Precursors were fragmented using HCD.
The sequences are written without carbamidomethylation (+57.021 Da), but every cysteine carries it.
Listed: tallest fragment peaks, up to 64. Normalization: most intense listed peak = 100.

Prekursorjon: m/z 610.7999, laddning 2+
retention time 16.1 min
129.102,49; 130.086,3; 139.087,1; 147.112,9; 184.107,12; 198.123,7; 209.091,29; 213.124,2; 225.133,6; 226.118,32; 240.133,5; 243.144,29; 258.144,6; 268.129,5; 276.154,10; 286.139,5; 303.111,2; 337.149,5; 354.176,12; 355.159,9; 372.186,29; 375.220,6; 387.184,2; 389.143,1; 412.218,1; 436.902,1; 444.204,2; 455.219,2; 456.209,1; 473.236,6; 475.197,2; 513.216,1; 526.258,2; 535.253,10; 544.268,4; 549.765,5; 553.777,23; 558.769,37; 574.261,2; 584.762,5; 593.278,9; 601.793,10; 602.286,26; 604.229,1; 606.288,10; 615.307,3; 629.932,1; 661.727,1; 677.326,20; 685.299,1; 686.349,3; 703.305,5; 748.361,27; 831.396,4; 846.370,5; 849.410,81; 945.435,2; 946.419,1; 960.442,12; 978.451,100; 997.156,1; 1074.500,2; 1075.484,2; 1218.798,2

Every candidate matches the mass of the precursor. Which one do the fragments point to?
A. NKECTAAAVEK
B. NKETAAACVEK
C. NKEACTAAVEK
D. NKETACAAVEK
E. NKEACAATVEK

B: NKETAAACVEK.

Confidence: 99%
Fragment ions: {"y_1-H2O": 129.102, "y_1-NH3": 130.086, "y_1": 147.112, "b_2-H2O": 225.133, "b_2-NH3": 226.118, "b_2": 243.144, "y_2-H2O": 258.144, "y_2": 276.154, "internal AAC": 303.111, "b_3-H2O": 354.176, "b_3-NH3": 355.159, "b_3": 372.186, "y_3": 375.220, "b_4-H2O": 455.219, "b_4-NH3": 456.209, "b_4": 473.236, "b_5-H2O": 526.258, "y_4": 535.253, "b_5": 544.268, "y_10(2+)": 553.777, "p-H2O(2+)": 601.793, "p-NH3(2+)": 602.286, "y_5": 606.288, "b_6": 615.307, "y_6": 677.326, "b_7": 686.349, "y_7": 748.361, "y_8-H2O": 831.396, "b_8": 846.370, "y_8": 849.410, "b_9": 945.435, "y_9-H2O": 960.442, "y_9": 978.451}